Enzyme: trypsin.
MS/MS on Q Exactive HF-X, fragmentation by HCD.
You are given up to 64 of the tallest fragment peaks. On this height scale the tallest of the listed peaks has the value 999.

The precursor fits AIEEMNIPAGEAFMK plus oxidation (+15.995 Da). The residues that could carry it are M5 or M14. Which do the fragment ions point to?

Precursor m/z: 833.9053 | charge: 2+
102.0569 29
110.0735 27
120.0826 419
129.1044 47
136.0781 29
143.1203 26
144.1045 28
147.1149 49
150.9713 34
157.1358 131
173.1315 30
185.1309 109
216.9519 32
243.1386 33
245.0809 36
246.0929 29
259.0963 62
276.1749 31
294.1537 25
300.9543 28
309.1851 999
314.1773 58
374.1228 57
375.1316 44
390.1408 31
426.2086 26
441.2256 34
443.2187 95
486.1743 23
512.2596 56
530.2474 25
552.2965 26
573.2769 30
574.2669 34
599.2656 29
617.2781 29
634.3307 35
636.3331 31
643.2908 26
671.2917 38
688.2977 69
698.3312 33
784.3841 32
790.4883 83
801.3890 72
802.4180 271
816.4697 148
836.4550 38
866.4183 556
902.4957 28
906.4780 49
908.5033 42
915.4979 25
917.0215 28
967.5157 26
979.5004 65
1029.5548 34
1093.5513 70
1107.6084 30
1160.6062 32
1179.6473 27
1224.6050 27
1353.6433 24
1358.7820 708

M14 carries the modification: AIEEMNIPAGEAFM[Oxidation]K. b7 at 801.3890, y8 at 866.4183 and y10 at 1093.5513 will fit M14 but will not fit M5.

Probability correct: 99%
Assigned peaks: y1 at 147.1149, y2 at 294.1537, y3 at 441.2256, y4 at 512.2596, y6 at 698.3312, y8 at 866.4183, y9 at 979.5004, y10 at 1093.5513, y11 at 1224.6050, y12 at 1353.6433, b2 at 185.1309, b3 at 314.1773, b4 at 443.2187, b5 at 574.2669, b6 at 688.2977, b7 at 801.3890, y1-H2O at 129.1044, y6-CH4SO at 634.3307, y8-CH4SO at 802.4180, y10-CH4SO at 1029.5548, b6-NH3 at 671.2917, a2 at 157.1358, internal EEM at 390.1408, internal PAGEAF at 573.2769, Imm-E at 102.0569, Imm-F at 120.0826